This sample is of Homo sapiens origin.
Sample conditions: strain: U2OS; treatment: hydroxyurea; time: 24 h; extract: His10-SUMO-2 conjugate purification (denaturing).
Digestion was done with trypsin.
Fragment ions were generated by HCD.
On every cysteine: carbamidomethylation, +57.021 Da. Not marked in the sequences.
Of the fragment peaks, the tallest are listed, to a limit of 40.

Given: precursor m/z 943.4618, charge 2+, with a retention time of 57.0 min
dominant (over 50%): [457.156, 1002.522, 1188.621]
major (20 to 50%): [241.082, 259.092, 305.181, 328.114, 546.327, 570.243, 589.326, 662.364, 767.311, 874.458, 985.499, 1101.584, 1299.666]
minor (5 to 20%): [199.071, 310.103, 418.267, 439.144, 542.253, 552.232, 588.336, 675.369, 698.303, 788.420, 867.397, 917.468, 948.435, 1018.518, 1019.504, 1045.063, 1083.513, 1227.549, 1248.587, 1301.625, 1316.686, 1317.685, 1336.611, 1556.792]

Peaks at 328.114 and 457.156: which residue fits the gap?
The residue matching the gap of 129.042 is glutamate (E), residue mass 129.043.

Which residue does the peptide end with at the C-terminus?
K = lysine.

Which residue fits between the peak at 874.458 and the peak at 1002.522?
The interval measures 128.064 and matches glutamine (Q), residue mass 128.059.

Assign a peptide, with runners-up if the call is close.
#1 [Gln->pyro-Glu]-QSEELQSVQAQEGALGTK (very strong)

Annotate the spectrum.
457.156 [b4+], 1188.621 [y12+], 1002.522 [y10+], 570.243 [b5+], 874.458 [y9+], 985.499 [y10-NH3+], 1101.584 [y11+], 241.082 [int. EE-H2O], 767.311 [b7-H2O+], 259.092 [int. EE], 328.114 [b3+], 305.181 [y3+], 546.327 [y6+], 1299.666 [y13-NH3+], 675.369 [y7+], 439.144 [b4-H2O+], 1316.686 [y13+], 418.267 [y4+], 310.103 [b3-H2O+], 698.303 [b6+], 199.071 [b2+], 1083.513 [b10+], 552.232 [b5-H2O+]

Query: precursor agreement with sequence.
The calculated m/z equals 943.4605; accordingly, the error equals +1.3 ppm.

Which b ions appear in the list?
b2, b3, b4, b5, b6 and b10.

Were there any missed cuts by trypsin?
Missed sites: 0.